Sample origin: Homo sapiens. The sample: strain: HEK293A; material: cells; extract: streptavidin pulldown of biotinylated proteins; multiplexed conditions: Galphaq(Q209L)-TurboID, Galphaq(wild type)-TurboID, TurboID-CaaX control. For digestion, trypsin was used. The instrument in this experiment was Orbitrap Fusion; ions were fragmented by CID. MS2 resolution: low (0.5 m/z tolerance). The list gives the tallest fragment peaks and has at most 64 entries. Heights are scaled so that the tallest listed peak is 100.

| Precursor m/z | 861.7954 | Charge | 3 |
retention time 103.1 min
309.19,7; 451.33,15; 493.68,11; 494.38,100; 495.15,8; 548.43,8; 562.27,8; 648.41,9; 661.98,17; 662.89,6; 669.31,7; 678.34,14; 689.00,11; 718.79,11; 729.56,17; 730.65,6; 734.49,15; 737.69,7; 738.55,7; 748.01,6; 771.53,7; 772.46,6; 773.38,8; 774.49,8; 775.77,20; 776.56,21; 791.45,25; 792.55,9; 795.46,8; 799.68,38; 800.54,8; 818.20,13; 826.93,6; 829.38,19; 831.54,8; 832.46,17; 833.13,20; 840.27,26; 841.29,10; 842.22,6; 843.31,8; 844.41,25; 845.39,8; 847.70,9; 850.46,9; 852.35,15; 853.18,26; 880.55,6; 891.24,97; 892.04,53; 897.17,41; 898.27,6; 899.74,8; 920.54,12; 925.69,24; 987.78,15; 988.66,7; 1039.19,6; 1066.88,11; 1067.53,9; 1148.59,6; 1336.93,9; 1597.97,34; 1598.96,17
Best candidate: (tmtpro)-GPH(cam)VDVSGPDIDIEGPEGK(tmtpro) - tentative, 55% / (tmtpro)-GPHVD(cam)VSGPDIDIEGPEGK(tmtpro) - speculative, 10% / something else - speculative, 35%
The fragments leave the site open.
Fragment annotation for the first candidate:
309.19,7 "?"; 451.33,15 "y1"; 493.68,11 "?"; 494.38,100 "?"; 495.15,8 "?"; 548.43,8 "?"; 562.27,8 "?"; 648.41,9 "?"; 661.98,17 "b10++"; 662.89,6 "?"; 669.31,7 "?"; 678.34,14 "?"; 689.00,11 "y10++"; 718.79,11 "b11++"; 729.56,17 "?"; 730.65,6 "?"; 734.49,15 "y4"; 737.69,7 "y11++"; 738.55,7 "?"; 748.01,6 "?"; 771.53,7 "?"; 772.46,6 "?"; 773.38,8 "y5-H2O"; 774.49,8 "?"; 775.77,20 "b12++"; 776.56,21 "?"; 791.45,25 "y5"; 792.55,9 "y5 13C"; 795.46,8 "?"; 799.68,38 "?"; 800.54,8 "?"; 818.20,13 "?"; 826.93,6 "?"; 829.38,19 "?"; 831.54,8 "?"; 832.46,17 "b13++"; 833.13,20 "?"; 840.27,26 "?"; 841.29,10 "?"; 842.22,6 "?"; 843.31,8 "?"; 844.41,25 "?"; 845.39,8 "?"; 847.70,9 "?"; 850.46,9 "?"; 852.35,15 "?"; 853.18,26 "?"; 880.55,6 "?"; 891.24,97 "?"; 892.04,53 "?"; 897.17,41 "b14++"; 898.27,6 "?"; 899.74,8 "?"; 920.54,12 "y6"; 925.69,24 "b15++"; 987.78,15 "?"; 988.66,7 "?"; 1039.19,6 "?"; 1066.88,11 "b18++"; 1067.53,9 "?"; 1148.59,6 "y8"; 1336.93,9 "?"; 1597.97,34 "?"; 1598.96,17 "?"